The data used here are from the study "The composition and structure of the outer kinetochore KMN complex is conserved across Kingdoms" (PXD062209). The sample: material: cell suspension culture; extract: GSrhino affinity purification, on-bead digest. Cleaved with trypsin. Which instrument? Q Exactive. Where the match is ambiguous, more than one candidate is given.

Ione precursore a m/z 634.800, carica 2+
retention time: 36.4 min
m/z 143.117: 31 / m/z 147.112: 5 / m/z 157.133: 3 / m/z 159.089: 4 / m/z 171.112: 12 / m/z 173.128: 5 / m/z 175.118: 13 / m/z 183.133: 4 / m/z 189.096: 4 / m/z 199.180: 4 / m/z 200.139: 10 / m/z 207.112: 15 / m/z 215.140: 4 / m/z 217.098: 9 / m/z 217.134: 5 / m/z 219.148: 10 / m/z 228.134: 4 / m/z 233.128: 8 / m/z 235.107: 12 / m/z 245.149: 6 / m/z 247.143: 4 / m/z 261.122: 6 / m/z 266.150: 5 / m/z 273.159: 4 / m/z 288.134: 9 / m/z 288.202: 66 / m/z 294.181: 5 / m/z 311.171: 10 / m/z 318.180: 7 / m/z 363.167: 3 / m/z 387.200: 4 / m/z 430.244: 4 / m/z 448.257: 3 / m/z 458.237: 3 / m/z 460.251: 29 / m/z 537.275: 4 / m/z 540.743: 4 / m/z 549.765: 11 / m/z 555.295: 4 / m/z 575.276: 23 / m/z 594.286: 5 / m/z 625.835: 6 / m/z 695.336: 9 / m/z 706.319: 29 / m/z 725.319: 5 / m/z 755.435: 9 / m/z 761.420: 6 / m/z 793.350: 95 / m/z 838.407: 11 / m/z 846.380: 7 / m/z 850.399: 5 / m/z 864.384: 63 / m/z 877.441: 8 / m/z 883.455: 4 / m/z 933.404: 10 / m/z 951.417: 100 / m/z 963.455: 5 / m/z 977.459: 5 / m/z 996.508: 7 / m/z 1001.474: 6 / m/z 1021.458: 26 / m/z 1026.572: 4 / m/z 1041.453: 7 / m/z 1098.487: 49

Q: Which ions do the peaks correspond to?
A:
| m/z | ion |
|---|---|
| 143.12 | a2 |
| 171.11 | b2 |
| 175.12 | y1 |
| 207.11 | FS-CO internal |
| 217.10 | FS-H2O internal |
| 235.11 | FS internal |
| 288.20 | y2 |
| 318.18 | b3 |
| 387.20 | b4-H2O |
| 458.24 | b5-H2O |
| 460.25 | y4 |
| 540.74 | y10-H2O++ |
| 575.28 | y5 |
| 706.32 | y6 |
| 793.35 | y7 |
| 846.38 | y8-H2O |
| 864.38 | y8 |
| 933.40 | y9-H2O |
| 951.42 | y9 |
| 1098.49 | y10 |

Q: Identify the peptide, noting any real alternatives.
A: GIFSASMDGDIR (near certain)

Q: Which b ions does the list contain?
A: b2 and b3.